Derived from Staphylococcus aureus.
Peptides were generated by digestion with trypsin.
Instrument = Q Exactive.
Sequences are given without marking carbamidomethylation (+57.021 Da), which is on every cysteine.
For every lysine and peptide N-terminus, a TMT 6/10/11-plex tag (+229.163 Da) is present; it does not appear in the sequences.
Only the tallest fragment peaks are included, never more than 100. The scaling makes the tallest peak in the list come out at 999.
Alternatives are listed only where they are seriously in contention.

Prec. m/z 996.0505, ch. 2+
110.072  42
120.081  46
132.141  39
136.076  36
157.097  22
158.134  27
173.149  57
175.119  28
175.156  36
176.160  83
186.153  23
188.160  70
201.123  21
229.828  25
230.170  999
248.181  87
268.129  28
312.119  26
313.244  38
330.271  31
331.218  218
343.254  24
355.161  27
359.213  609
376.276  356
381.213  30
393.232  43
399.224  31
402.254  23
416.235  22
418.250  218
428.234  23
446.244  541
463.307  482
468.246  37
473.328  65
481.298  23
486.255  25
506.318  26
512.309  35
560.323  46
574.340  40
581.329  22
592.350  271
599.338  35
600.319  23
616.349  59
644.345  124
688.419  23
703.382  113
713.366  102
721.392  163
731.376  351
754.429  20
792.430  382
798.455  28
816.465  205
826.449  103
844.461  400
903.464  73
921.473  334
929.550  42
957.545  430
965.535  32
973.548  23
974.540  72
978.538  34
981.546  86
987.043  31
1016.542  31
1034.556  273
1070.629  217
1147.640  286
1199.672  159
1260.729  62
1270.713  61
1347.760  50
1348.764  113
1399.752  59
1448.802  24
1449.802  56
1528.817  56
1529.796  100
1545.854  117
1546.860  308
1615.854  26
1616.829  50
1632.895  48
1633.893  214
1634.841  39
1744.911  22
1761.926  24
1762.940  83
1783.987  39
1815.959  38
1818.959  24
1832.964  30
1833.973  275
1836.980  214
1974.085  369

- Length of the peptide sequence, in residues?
  Residues: 14.

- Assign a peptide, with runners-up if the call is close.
  ESPTSILIEAEESK (confident, 99%)

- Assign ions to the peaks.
  whole tag 230.17 | b1 359.21 | b2 446.24 | y2 463.31 | b7 957.55 | b6 844.46 | y5 792.43 | y1 376.28 | b5 731.38 | y6 921.47 | y8 1147.64 | y7 1034.56 | y3 592.35 | a2 418.25 | a1 331.22 | b8 1070.63 | a6 816.47 | y4 721.39 | b9 1199.67 | b4 644.35 | y12 1545.85 | y4-H2O 703.38 | b6-H2O 826.45 | b5-H2O 713.37 | y6-H2O 903.46 | y9 1260.73 | b10 1270.71 | a4 616.35 | b11 1399.75 | y10 1347.76 | y13 1632.90 | a7 929.55 | y3-H2O 574.34 | int. PTSIL 512.31 | int. PTSI 399.22 | y7-H2O 1016.54 | precursor-H2O++ 987.04 | y11 1448.80 | b2-H2O 428.23 | int. SI 201.12